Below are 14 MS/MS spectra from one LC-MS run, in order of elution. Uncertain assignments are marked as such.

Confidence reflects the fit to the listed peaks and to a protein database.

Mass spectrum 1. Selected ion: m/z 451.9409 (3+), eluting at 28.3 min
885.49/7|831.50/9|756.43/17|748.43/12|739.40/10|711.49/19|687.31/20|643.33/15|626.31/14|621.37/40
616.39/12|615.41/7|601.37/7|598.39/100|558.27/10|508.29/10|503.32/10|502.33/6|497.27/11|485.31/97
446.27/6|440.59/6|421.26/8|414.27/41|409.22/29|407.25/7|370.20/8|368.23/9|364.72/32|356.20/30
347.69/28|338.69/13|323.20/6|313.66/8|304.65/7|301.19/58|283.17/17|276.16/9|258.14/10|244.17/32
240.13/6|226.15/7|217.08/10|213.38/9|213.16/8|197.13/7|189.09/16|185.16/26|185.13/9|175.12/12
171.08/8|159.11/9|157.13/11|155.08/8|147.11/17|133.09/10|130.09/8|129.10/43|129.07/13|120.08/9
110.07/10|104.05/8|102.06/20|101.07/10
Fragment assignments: 147.11 y(1) | 244.17 y(2) | 301.19 y(3) | 414.27 y(4) | 485.31 y(5) | 598.39 y(6) | 129.10 b(2)++ | 258.14 b(4)++ | 756.43 b(6) | 130.09 y(1)-NH3 | 226.15 y(2)-H2O | 283.17 y(3)-H2O | 368.23 b(3)-H2O | 497.27 b(4)-H2O | 626.31 b(5)-NH3 | 313.66 b(5)-NH3++ | 739.40 b(6)-NH3 | 370.20 b(6)-NH3++ | 446.27 parent-NH3+++ | 155.08 GP internal | 157.13 LA-CO internal | 185.13 LA internal | 101.07 immonium Q | 102.06 immonium E
Peptide matches: {"KKEEQILALGPK": "secure, 99%"}
Modified residues: none | Error: -1.4 ppm

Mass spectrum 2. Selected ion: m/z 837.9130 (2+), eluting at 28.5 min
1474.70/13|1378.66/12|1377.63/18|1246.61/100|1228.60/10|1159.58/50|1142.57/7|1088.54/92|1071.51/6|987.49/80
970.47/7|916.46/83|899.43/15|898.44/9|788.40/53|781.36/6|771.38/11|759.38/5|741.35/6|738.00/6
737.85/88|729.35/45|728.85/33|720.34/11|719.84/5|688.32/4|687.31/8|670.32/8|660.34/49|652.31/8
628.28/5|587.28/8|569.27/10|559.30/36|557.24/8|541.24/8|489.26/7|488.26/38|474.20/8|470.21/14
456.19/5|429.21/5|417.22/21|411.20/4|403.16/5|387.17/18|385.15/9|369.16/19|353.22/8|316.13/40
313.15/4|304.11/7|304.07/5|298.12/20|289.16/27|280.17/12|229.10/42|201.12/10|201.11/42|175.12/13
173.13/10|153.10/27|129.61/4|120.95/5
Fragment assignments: 175.12 y(1) | 289.16 y(2) | 417.22 y(3) | 559.30 y(5) | 660.34 y(6) | 788.40 y(7) | 916.46 y(8) | 987.49 y(9) | 1088.54 y(10) | 1159.58 y(11) | 1246.61 y(12) | 1474.70 y(14) | 737.85 y(14)++ | 201.12 b(2) | 429.21 b(4) | 587.28 b(6) | 759.38 b(8) | 771.38 y(7)-NH3 | 898.44 y(8)-H2O | 899.43 y(8)-NH3 | 970.47 y(9)-NH3 | 1071.51 y(10)-NH3 | 1228.60 y(12)-H2O | 728.85 y(14)-H2O++ | 729.35 y(14)-NH3++ | 280.17 b(3)-H2O | 569.27 b(6)-H2O | 670.32 b(7)-H2O | 173.13 a(2) | 201.11 PM-CO internal | 229.10 PM internal | 298.12 SPM-H2O internal | 316.13 SPM internal | 387.17 PMSA internal | 403.16 SPMS internal
Peptide matches: {"ISPMSATAQQTAAQNR": "secure, 99%"}
Modified residues: none | Error: -2.4 ppm | From protein: Uncharacterized protein (CJ263_10870, A0A223V5U0) | Position in protein: 86-101

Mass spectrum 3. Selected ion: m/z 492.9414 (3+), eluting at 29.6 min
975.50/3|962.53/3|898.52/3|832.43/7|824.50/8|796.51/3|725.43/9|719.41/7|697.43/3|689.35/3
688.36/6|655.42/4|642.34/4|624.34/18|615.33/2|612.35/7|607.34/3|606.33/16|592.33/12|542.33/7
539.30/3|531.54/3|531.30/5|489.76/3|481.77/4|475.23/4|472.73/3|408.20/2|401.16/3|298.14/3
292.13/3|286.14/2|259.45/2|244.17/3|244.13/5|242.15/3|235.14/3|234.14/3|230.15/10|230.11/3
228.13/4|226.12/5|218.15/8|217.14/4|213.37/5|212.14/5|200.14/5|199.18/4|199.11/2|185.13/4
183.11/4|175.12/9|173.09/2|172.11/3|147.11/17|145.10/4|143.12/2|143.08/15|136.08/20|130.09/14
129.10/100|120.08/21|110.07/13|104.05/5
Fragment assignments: 147.11 y(1) | 218.15 y(2) | 606.33 y(6) | 719.41 y(7) | 962.53 y(9) | 481.77 y(9)++ | 531.30 y(10)++ | 624.34 y(12)++ | 230.15 b(2) | 129.10 y(1)-H2O | 130.09 y(1)-NH3 | 200.14 y(2)-H2O | 542.33 y(6)-CH4SO | 655.42 y(7)-CH4SO | 592.33 y(12)-CH4SO++ | 615.33 y(12)-H2O++ | 212.14 b(2)-H2O | 286.14 ADV internal | 401.16 ADVD internal | 104.05 immonium M
Peptide matches: {"TKADVDKLGM(+15.99)ALAK": "secure, 99%"}
Modified residues: oxidation on M10 | Error: +0.4 ppm

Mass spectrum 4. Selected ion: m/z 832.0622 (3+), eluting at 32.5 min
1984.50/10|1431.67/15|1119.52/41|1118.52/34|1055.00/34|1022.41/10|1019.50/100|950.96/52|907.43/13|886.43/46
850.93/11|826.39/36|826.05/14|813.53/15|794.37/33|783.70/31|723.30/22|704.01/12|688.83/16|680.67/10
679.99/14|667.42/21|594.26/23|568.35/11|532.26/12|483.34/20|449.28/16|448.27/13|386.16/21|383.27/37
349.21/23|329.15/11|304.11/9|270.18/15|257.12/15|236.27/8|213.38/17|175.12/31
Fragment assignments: 175.12 y(1) | 1118.52 y(10) | 1431.67 y(13) | 794.37 y(14)++ | 850.93 y(15)++ | 886.43 y(16)++ | 950.96 y(17)++ | 1019.50 y(18)++ | 1055.00 y(19)++ | 1119.52 y(20)++ | 257.12 b(3) | 386.16 b(4) | 594.26 b(6) | 723.30 b(7) | 907.43 b(9) | 532.26 b(10)++ | 688.83 b(13)++ | 826.05 parent-H2O+++ | 826.39 parent-NH3+++ | 329.15 AQE internal
Peptide matches: {"GAQEAHEAIRPTDMGNQSPSLER": "probable, 90%"}
Modified residues: none | Error: -0.8 ppm

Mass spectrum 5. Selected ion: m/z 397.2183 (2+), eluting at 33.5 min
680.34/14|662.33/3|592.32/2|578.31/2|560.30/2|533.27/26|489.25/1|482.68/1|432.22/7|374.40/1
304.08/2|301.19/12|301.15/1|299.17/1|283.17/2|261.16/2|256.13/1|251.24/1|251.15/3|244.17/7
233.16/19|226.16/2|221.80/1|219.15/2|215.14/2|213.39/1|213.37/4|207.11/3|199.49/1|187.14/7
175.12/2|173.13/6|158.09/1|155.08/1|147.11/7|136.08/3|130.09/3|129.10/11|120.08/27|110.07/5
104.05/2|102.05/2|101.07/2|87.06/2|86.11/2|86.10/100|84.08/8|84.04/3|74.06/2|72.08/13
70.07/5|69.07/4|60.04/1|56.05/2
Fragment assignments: 147.11 y(1) | 244.17 y(2) | 301.19 y(3) | 432.22 y(4) | 533.27 y(5) | 680.34 y(6) | 261.16 b(2) | 129.10 y(1)-H2O | 130.09 y(1)-NH3 | 226.16 y(2)-H2O | 662.33 y(6)-H2O | 233.16 a(2) | 155.08 GP internal | 70.07 immonium P | 74.06 immonium T | 84.08 immonium K-NH3 | 86.10 immonium L/I | 104.05 immonium M | 120.08 immonium F
Peptide matches: {"IFTMGPK": "secure, 99%"}
Modified residues: none | Error: +2.1 ppm | From protein: Sugar or nucleoside kinase, ribokinase family (SAMN05192540_0988, A0A1H4KM32) | Position in protein: 194-200

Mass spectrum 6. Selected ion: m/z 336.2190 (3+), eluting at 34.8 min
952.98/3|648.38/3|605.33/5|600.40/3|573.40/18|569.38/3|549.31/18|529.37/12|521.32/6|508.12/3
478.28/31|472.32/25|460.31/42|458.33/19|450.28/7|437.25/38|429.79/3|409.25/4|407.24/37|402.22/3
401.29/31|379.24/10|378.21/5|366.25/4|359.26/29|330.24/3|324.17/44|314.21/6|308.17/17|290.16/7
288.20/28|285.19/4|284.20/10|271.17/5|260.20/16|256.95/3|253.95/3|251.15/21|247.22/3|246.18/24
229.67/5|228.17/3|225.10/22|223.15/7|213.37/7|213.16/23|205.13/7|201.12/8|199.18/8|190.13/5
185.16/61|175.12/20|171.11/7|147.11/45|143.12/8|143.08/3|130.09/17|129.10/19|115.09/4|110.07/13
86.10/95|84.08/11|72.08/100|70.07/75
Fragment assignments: 147.11 y(1) | 246.18 y(2) | 359.26 y(3) | 458.33 y(4) | 229.67 y(4)++ | 529.37 y(5) | 600.40 y(6) | 251.15 b(2) | 308.17 b(3) | 407.24 b(4) | 478.28 b(5) | 549.31 b(6) | 648.38 b(7) | 129.10 y(1)-H2O | 130.09 y(1)-NH3 | 228.17 y(2)-H2O | 290.16 b(3)-H2O | 223.15 a(2) | 379.24 a(4) | 450.28 a(5) | 521.32 a(6) | 115.09 AA-CO internal | 143.08 AA internal | 143.12 LG-CO internal | 171.11 LG internal | 185.16 VI-CO internal | 213.16 VI internal | 284.20 AVI internal | 72.08 immonium V | 84.08 immonium K-NH3 | 86.10 immonium L/I | 110.07 immonium H
Peptide matches: {"HLGVAAVIVK": "uncertain, 50%", "HLGVAAVLVK": "uncertain, 50%"}
Looks chimeric with: SHVLPALIR, 3+, precursor 335.88. Ions: 175.12 y(1) | 225.10 b(2) | 288.20 y(2) | 324.17 b(3) | 401.29 y(3) | 437.25 b(4) | 472.32 y(4)

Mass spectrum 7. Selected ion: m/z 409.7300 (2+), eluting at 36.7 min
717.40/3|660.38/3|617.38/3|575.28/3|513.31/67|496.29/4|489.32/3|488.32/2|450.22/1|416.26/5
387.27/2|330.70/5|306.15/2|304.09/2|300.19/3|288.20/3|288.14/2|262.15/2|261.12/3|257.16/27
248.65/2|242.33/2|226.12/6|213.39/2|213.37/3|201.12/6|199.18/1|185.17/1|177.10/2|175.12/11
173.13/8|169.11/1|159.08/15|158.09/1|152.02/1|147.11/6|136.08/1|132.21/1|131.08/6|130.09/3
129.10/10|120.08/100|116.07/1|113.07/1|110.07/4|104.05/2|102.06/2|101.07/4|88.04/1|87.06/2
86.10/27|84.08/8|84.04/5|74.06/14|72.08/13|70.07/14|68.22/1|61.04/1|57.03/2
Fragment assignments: 175.12 y(1) | 288.20 y(2) | 416.26 y(3) | 513.31 y(4) | 257.16 y(4)++ | 660.38 y(5) | 330.70 y(5)++ | 717.40 y(6) | 159.08 b(2) | 306.15 b(3) | 158.09 y(1)-NH3 | 496.29 y(4)-NH3 | 248.65 y(4)-NH3++ | 288.14 b(3)-H2O | 74.06 a(1) | 131.08 a(2) | 226.12 PQ internal | 70.07 immonium P | 84.04 immonium Q-NH3 | 86.10 immonium L/I | 101.07 immonium Q | 120.08 immonium F
Peptide matches: {"TGFPQLR": "secure, 99%"}
Modified residues: none | Error: +1.0 ppm

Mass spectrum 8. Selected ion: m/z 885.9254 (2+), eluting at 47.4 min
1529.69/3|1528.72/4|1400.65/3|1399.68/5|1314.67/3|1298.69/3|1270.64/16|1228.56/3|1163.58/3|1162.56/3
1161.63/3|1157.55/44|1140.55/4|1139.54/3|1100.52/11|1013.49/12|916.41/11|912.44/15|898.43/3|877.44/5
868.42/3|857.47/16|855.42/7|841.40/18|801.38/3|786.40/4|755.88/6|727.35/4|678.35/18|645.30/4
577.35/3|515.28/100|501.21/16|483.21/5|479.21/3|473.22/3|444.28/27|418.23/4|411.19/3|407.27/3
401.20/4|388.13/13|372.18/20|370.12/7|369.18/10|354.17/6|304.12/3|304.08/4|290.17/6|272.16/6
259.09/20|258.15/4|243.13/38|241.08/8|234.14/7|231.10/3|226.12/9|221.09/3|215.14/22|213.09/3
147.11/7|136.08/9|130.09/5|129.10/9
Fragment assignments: 147.11 y(1) | 855.42 y(7) | 645.30 b(5) | 801.38 b(7) | 401.20 b(7)++ | 916.41 b(8) | 1013.49 b(9) | 129.10 y(1)-H2O | 130.09 y(1)-NH3 | 258.15 y(2)-H2O | 898.43 b(8)-H2O | 136.08 immonium Y
Peptide matches: {"MIREDGVDPYTFAEK": "probable, 90%"}
Modified residues: none | Error: +3.8 ppm

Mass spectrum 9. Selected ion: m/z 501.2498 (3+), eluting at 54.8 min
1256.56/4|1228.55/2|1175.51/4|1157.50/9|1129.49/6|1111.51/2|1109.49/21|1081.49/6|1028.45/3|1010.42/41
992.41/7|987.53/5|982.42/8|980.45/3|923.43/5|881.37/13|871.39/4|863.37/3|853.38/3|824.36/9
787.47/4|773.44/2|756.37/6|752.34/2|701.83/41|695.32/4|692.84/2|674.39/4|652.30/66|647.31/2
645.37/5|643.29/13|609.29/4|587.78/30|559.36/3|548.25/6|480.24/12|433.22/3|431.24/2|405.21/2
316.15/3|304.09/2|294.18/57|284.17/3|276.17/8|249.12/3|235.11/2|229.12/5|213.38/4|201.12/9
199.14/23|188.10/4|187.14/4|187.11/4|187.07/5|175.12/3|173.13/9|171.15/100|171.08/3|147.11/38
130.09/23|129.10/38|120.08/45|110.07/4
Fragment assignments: 147.11 y(1) | 294.18 y(2) | 480.24 y(4) | 609.29 y(5) | 871.39 y(7) | 587.78 y(9)++ | 652.30 y(10)++ | 701.83 y(11)++ | 199.14 b(2) | 129.10 y(1)-H2O | 130.09 y(1)-NH3 | 276.17 y(2)-H2O | 405.21 y(3)-H2O | 853.38 y(7)-H2O | 643.29 y(10)-H2O++ | 171.15 a(2) | 187.07 EG internal | 201.12 VE-CO internal | 229.12 VE internal | 548.25 EFRD internal | 120.08 immonium F
Peptide matches: {"VVEFRDFEGEFK": "secure, 99%"}
Modified residues: none | Error: +1.8 ppm

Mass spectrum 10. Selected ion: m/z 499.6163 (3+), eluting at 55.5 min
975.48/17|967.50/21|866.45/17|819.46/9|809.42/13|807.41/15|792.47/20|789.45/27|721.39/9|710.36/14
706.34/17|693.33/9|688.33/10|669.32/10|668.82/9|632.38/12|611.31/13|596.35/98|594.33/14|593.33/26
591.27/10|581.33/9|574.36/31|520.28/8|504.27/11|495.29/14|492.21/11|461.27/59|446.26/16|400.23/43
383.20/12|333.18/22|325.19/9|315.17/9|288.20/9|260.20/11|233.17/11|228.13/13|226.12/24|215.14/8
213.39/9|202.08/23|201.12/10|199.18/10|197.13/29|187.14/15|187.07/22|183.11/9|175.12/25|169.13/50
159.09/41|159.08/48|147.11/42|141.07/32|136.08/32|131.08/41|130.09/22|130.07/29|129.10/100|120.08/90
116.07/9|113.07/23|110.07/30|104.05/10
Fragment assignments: 147.11 y(1) | 260.20 y(2) | 461.27 y(4) | 574.36 y(5) | 197.13 b(2) | 325.19 b(3) | 495.29 b(5) | 129.10 y(1)-H2O | 130.09 y(1)-NH3 | 169.13 a(2) | 315.17 ISN internal | 159.09 immonium W
Peptide matches: {"VPQIGWNQISNLK": "probable, 90%"}
Modified residues: none | Error: +8.2 ppm | From protein: Imidazole glycerol phosphate synthase subunit HisH (hisH, A0ABY0UDW2) | Position in protein: 111-123

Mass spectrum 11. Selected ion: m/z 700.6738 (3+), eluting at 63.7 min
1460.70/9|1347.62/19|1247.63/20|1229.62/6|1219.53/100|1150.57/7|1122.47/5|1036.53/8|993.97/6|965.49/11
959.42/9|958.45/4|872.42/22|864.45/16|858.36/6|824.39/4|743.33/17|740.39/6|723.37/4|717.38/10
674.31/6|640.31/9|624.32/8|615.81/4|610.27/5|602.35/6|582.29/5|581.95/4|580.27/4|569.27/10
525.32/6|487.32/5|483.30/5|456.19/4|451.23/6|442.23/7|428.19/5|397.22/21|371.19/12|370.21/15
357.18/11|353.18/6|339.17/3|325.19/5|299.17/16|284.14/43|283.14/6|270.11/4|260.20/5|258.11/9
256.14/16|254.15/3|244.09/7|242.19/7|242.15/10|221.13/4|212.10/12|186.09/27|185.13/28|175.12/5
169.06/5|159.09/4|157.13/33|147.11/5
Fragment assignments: 175.12 y(1) | 451.23 y(3) | 580.27 y(4) | 743.33 y(5) | 858.36 y(6) | 959.42 y(7) | 1122.47 y(8) | 1219.53 y(9) | 610.27 y(9)++ | 1347.62 y(10) | 674.31 y(10)++ | 1460.70 y(11) | 872.42 y(13)++ | 958.45 y(15)++ | 993.97 y(16)++ | 185.13 b(2) | 242.15 b(3) | 357.18 b(4) | 640.31 b(6) | 339.17 b(4)-H2O | 157.13 a(2) | 242.19 LK internal | 244.09 AGD internal | 256.14 PW-CO internal | 270.11 GDP internal | 284.14 PW internal | 397.22 PWL internal | 456.19 GDPW internal | 159.09 immonium W
Peptide matches: {"LAGDPWLKPYTDYEFER": "secure, 99%"}
Modified residues: none | Error: -0.2 ppm | From protein: Ferrochelatase (hemH, A0ABY0UWA7) | Position in protein: 253-269
Looks chimeric with: ANIAIQELPNATFDDQVLK, 3+, precursor 700.70. Ions: 147.11 y(1) | 186.09 b(2) | 260.20 y(2) | 299.17 b(3) | 370.21 b(4) | 483.30 b(5) | 487.32 y(4) | 602.35 y(5) | 717.38 y(6) | 740.39 b(7) | 864.45 y(7) | 965.49 y(8) | 1036.53 y(9) | 1150.57 y(10) | 1247.63 y(11)

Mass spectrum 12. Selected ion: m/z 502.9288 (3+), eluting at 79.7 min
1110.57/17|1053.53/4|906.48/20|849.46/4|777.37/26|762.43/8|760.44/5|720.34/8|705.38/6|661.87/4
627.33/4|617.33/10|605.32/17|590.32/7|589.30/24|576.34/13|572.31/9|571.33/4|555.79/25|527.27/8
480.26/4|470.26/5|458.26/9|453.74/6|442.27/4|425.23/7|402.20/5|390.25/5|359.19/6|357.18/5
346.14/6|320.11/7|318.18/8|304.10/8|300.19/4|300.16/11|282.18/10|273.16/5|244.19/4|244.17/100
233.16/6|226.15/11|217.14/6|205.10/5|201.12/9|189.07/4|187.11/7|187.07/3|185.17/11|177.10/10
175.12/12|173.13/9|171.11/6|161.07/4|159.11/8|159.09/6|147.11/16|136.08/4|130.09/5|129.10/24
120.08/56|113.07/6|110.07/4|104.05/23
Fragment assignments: 147.11 y(1) | 244.17 y(2) | 359.19 y(3) | 458.26 y(4) | 589.30 y(5) | 720.34 y(6) | 777.37 y(7) | 171.11 b(2) | 300.16 b(3) | 470.26 b(5) | 617.33 b(6) | 129.10 y(1)-H2O | 130.09 y(1)-NH3 | 226.15 y(2)-H2O | 442.27 a(5) | 161.07 GM-CO internal | 177.10 GF-CO internal | 187.07 GE internal | 189.07 GM internal | 205.10 GF internal | 318.18 LGF internal | 320.11 GMM internal | 346.14 MVD internal | 357.18 GELG internal | 104.05 immonium M | 120.08 immonium F
Peptide matches: {"LGELGFLGMMVDPK": "secure, 99%"}
Modified residues: none | Error: +1.6 ppm
Looks chimeric with: VSLVGFGSWSVSKR, 3+, precursor 503.61. Ions: 175.12 y(1) | 187.11 b(2) | 300.19 b(3) | 390.25 y(3) | 576.34 y(5) | 762.43 y(6) | 906.48 y(8) | 1110.57 y(10)

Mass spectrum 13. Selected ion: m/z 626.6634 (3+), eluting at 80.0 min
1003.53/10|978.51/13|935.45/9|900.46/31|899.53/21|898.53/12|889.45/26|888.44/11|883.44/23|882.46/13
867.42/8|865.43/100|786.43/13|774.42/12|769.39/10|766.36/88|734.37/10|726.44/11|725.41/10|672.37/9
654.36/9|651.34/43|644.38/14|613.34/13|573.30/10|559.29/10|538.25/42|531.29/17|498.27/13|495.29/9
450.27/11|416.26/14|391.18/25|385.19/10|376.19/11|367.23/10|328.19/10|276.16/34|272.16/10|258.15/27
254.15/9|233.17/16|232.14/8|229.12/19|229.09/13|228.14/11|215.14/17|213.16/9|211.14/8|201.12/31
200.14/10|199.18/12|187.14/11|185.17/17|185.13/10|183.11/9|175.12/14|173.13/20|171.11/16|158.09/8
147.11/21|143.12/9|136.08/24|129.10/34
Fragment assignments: 147.11 y(1) | 276.16 y(2) | 391.18 y(3) | 538.25 y(4) | 651.34 y(5) | 766.36 y(6) | 865.43 y(7) | 978.51 y(8) | 171.11 b(2) | 573.30 b(6) | 672.37 b(7) | 900.46 b(9) | 129.10 y(1)-H2O | 258.15 y(2)-H2O | 367.23 b(4)-H2O | 498.27 b(5)-H2O | 654.36 b(7)-H2O | 769.39 b(8)-NH3 | 882.46 b(9)-H2O | 883.44 b(9)-NH3 | 143.12 a(2) | 644.38 a(7) | 185.17 LV-CO internal | 187.14 LT-CO internal | 200.14 NL-CO internal | 201.12 DI-CO internal | 213.16 LV internal | 215.14 LT internal | 228.14 NL internal | 229.09 NN internal | 229.12 DI internal | 254.15 GLT-H2O internal | 272.16 GLT internal | 328.19 LVD internal | 376.19 DIF internal
Peptide matches: {"IGLTMGVNNLVDIFDEK": "secure, 99%"}
Modified residues: none | Error: +4.2 ppm

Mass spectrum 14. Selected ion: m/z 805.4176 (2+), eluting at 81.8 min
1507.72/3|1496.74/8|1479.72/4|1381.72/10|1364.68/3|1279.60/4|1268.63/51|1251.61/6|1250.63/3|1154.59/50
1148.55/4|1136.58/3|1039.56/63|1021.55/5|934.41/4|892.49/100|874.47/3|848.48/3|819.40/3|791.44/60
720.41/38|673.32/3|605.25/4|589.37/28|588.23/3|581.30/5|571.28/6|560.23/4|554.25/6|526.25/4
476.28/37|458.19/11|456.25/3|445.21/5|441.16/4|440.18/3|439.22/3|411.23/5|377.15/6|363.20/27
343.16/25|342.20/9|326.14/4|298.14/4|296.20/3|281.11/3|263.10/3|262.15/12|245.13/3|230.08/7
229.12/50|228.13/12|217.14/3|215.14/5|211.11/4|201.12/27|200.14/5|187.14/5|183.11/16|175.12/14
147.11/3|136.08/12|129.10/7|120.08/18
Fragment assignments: 175.12 y(1) | 262.15 y(2) | 363.20 y(3) | 476.28 y(4) | 589.37 y(5) | 720.41 y(6) | 791.44 y(7) | 892.49 y(8) | 1039.56 y(9) | 1154.59 y(10) | 1268.63 y(11) | 1381.72 y(12) | 1496.74 y(13) | 229.12 b(2) | 342.20 b(3) | 456.25 b(4) | 571.28 b(5) | 819.40 b(7) | 245.13 y(2)-NH3 | 1021.55 y(9)-H2O | 1136.58 y(10)-H2O | 1250.63 y(11)-H2O | 1251.61 y(11)-NH3 | 1364.68 y(12)-NH3 | 1479.72 y(13)-NH3 | 211.11 b(2)-H2O | 439.22 b(4)-NH3 | 554.25 b(5)-NH3 | 201.12 a(2) | 187.14 LT-CO internal | 200.14 LN-CO internal | 215.14 LT internal | 228.13 LN internal | 230.08 ND internal | 263.10 DF internal | 343.16 DLN internal | 377.15 NDF internal | 458.19 DLND internal | 120.08 immonium F
Peptide matches: {"IDLNDFTAMILTSR": "secure, 99%"}
Modified residues: none | Error: +1.6 ppm

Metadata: Origin (species): Maribacter sp. MAR_2009_72. Proteins were cut into peptides with trypsin. Tandem mass spectra were obtained on Q Exactive HF by means of HCD fragmentation.